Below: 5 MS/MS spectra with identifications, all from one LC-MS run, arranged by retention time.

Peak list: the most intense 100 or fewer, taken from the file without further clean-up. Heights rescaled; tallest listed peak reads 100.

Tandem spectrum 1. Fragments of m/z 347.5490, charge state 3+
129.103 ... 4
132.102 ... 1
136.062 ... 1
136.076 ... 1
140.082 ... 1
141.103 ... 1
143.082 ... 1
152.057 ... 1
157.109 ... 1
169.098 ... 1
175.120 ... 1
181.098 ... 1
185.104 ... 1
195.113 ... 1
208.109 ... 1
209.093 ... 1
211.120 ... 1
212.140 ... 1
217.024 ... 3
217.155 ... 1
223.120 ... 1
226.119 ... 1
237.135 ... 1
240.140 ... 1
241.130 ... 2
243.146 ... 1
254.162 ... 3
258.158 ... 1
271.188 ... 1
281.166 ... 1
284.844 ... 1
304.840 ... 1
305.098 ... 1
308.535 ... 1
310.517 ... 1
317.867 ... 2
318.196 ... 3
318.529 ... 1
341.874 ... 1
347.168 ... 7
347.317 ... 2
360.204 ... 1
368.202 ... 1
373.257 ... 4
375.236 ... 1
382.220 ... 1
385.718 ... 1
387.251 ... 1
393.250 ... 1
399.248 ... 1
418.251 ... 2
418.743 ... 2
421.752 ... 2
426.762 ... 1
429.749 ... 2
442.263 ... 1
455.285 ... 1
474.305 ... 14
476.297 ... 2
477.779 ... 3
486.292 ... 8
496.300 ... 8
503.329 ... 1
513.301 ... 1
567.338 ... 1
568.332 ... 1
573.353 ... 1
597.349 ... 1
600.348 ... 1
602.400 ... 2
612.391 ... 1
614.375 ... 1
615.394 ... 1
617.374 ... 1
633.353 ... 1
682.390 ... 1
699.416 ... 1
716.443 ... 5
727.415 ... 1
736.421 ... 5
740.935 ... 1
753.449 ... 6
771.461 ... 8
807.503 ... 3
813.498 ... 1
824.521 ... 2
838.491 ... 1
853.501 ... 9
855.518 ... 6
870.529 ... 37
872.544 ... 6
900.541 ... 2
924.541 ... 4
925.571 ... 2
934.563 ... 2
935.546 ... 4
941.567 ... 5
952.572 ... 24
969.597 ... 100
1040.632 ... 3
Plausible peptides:
1) APRNKTRVV, 99%
Fragment matches: 969.597 -> y8 | 952.572 -> y8-NH3 | 474.305 -> y4 | 496.300 -> int(PRNK) | 855.518 -> y7-NH3 | 753.449 -> int(PRNKTR) | 872.544 -> y7 | 716.443 -> y6 | 373.257 -> y3 | 1040.632 -> parent | 254.162 -> int(PR) | 476.297 -> y8-H2O^2+ | 602.400 -> y5 | 399.248 -> int(RNK) | 141.103 -> a2 | 368.202 -> int(PRN) | 699.416 -> y6-NH3 | 341.874 -> parent-NH3^3+ | 258.158 -> int(TR) | 217.155 -> y2 | 169.098 -> b2 | 567.338 -> b5 | 243.146 -> int(NK) | 211.120 -> b4-H2O^2+ | 597.349 -> int(PRNKT)

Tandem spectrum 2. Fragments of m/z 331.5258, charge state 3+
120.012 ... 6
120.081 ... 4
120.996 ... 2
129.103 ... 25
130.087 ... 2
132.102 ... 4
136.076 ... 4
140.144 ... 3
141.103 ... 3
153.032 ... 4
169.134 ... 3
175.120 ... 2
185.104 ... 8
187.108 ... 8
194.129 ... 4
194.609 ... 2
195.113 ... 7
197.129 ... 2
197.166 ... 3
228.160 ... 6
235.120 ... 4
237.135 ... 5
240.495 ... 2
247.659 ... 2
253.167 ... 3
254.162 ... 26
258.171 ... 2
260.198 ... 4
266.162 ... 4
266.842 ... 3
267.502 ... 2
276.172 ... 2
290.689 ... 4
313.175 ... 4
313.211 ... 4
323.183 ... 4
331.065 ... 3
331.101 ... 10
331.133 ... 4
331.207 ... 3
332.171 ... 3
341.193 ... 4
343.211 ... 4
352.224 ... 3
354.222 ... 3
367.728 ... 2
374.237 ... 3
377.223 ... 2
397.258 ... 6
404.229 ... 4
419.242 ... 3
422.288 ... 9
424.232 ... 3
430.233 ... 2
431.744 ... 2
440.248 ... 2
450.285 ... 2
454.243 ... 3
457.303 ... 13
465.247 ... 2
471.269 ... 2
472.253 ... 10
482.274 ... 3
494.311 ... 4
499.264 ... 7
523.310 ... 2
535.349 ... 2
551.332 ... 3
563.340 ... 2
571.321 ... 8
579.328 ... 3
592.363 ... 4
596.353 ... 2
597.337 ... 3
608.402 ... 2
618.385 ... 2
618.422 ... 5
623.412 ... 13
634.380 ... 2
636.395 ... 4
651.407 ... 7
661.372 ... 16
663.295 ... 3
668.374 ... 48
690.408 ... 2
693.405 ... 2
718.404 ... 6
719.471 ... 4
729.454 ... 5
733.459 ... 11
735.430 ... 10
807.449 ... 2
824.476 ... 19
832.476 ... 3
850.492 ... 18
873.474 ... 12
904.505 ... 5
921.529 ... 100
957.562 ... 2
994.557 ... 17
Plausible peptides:
1) RPSTGPHKL, 90%
Fragment matches: 254.162 -> b2 | 499.264 -> b5 | 397.258 -> y3 | 237.135 -> b2-NH3 | 341.193 -> b3 | 260.198 -> y2 | 323.183 -> b3-H2O | 494.311 -> y4 | 132.102 -> y1 | 551.332 -> y5 | 424.232 -> b4-H2O | 276.172 -> y5^2+ | 247.659 -> y4^2+ | 471.269 -> a5

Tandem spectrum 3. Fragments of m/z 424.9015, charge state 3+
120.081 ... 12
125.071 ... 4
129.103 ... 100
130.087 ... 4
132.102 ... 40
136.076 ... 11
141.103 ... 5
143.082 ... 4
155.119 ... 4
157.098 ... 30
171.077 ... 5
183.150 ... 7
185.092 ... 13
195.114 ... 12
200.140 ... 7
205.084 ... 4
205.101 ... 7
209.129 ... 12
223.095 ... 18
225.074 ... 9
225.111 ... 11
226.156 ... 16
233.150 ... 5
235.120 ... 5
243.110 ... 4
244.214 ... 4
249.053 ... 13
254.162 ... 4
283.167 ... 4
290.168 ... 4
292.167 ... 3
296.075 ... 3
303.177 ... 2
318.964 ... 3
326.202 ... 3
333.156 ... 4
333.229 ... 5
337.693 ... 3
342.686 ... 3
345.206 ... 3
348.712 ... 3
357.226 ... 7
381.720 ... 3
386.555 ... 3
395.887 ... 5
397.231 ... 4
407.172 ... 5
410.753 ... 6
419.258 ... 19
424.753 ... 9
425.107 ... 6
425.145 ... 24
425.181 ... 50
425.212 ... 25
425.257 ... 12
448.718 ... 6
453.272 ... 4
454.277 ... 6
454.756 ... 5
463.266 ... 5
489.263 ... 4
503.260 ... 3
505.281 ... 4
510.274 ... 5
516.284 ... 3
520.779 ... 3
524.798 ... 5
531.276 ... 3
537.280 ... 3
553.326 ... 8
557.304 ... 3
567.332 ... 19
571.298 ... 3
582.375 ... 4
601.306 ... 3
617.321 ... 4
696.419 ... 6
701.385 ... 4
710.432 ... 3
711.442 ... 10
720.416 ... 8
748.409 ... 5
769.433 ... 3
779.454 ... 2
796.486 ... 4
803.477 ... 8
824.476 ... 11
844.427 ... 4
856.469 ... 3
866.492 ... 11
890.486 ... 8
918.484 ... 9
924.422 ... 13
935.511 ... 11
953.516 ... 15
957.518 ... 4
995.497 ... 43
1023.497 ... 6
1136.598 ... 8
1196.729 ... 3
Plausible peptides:
1) SPIRKNQESTL, 99%
Fragment matches: 132.102 -> y1 | 157.098 -> a2 | 953.516 -> b8 | 185.092 -> b2 | 935.511 -> b8-H2O | 824.476 -> b7 | 454.277 -> b4 | 696.419 -> b6 | 233.150 -> y2 | 796.486 -> a7 | 957.518 -> y8-H2O | 582.375 -> b5 | 520.779 -> b9^2+ | 348.712 -> b6^2+ | 571.298 -> b10^2+

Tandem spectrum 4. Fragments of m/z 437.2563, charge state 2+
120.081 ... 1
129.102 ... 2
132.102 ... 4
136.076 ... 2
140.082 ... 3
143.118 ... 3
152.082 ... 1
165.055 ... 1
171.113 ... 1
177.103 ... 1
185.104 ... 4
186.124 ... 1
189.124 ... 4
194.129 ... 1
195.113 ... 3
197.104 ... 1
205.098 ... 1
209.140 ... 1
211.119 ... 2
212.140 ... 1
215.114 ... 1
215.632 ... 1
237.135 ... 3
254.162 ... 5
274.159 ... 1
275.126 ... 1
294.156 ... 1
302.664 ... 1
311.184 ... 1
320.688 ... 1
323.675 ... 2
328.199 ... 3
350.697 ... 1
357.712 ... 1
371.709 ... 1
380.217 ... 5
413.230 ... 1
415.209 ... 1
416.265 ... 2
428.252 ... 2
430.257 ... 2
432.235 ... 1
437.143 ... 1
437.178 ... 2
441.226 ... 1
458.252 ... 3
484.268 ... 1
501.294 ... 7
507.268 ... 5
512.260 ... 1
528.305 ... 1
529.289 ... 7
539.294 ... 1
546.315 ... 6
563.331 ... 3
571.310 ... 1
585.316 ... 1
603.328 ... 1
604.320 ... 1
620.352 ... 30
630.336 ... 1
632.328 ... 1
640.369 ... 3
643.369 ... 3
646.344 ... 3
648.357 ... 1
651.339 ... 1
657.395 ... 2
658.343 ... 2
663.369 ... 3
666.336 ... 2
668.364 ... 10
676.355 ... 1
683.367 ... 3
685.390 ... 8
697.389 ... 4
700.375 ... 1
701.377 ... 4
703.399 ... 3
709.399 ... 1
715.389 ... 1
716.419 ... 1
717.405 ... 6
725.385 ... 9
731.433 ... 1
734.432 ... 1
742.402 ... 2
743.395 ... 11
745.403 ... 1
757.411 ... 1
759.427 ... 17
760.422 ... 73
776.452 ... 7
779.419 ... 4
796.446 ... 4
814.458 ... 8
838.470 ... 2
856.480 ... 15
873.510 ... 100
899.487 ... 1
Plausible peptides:
1) PRGFARGL, 99%
Fragment matches: 873.510 -> parent | 620.352 -> y6 | 759.427 -> y7-NH3 | 668.364 -> b6-NH3 | 725.385 -> b7-NH3 | 685.390 -> b6 | 501.294 -> a5 | 776.452 -> y7 | 529.289 -> b5 | 380.217 -> y7-NH3^2+ | 254.162 -> b2 | 189.124 -> y2 | 132.102 -> y1 | 563.331 -> y5 | 458.252 -> b4 | 328.199 -> y3-NH3 | 237.135 -> b2-NH3 | 428.252 -> parent-H2O^2+ | 657.395 -> a6 | 430.257 -> a4 | 416.265 -> y4 | 432.235 -> int(RGFA) | 371.709 -> b7^2+ | 120.081 -> F immonium | 512.260 -> b5-NH3 | 441.226 -> b4-NH3 | 294.156 -> b3-NH3 | 171.113 -> y2-H2O | 603.328 -> y6-NH3 | 311.184 -> b3

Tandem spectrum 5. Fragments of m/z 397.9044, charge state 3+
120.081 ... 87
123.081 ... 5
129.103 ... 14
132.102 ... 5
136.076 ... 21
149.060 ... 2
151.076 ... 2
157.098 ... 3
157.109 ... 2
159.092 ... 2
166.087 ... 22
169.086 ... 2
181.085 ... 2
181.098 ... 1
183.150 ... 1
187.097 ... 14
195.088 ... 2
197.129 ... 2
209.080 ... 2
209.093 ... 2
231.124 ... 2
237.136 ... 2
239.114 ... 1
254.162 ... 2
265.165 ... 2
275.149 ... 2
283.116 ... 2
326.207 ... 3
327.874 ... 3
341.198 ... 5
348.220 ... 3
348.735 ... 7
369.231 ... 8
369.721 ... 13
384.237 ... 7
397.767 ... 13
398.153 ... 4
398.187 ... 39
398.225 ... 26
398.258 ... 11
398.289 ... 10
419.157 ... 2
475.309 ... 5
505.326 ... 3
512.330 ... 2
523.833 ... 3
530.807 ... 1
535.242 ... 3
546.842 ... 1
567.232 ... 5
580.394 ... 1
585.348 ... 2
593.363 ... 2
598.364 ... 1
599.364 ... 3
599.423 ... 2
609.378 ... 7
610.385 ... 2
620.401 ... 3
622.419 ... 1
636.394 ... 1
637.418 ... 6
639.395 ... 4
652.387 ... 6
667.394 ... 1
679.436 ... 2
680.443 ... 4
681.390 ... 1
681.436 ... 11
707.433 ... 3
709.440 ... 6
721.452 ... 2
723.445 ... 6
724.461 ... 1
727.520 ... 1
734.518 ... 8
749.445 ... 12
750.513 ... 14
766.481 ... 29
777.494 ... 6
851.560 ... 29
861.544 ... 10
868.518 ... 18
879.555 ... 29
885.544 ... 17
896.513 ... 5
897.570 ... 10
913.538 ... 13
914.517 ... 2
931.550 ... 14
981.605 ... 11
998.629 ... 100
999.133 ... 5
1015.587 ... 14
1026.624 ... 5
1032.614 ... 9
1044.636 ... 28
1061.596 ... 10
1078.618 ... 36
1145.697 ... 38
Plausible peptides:
1) LPRVRKEFF, 95%
Fragment matches: 998.629 -> a8 | 120.081 -> F immonium | 1078.618 -> y8 | 879.555 -> b7 | 851.560 -> a7 | 166.087 -> y1 | 750.513 -> b6 | 1061.596 -> y8-NH3 | 861.544 -> b7-H2O | 1026.624 -> b8 | 622.419 -> b5 | 183.150 -> a2 | 530.807 -> y8-H2O^2+

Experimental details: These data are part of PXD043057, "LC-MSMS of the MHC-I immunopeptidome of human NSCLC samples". The biological material was derived from Homo sapiens. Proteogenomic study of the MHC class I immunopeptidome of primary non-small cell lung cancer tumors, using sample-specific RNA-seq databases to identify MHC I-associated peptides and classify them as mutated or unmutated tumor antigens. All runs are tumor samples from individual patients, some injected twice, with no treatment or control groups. Sample details: material: lung tumor tissue; clinical group: non-small cell lung carcinoma; extract: MHC class I immunoprecipitation (W6/32), eluted peptides. Protease treatment was omitted before the peptides were measured. The instrument was orbitrap.